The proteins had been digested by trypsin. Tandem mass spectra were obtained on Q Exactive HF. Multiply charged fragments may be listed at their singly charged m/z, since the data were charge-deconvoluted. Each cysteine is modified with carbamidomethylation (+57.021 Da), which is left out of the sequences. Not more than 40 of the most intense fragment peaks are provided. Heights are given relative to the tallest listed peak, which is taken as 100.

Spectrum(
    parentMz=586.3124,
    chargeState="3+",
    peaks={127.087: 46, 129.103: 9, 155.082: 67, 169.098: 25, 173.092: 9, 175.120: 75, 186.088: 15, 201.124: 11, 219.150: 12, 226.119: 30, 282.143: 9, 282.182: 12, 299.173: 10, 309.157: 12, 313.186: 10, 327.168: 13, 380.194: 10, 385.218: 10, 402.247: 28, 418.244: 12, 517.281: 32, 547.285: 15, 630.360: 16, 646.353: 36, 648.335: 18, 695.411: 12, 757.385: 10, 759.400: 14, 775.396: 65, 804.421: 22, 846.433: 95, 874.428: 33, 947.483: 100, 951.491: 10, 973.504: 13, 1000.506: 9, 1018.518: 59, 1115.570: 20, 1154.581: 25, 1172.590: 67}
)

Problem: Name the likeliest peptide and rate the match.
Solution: ANAPAIVFVDEIDAVGR (very strong)

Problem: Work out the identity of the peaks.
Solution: 175.120 -> y1+, 186.088 -> b2+, 282.182 -> internal-PAI, 385.218 -> y4-NH3+, 402.247 -> y4+, 630.360 -> y6+, 759.400 -> y7+, 874.428 -> y8+, 973.504 -> y9+

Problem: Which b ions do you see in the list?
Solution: b2.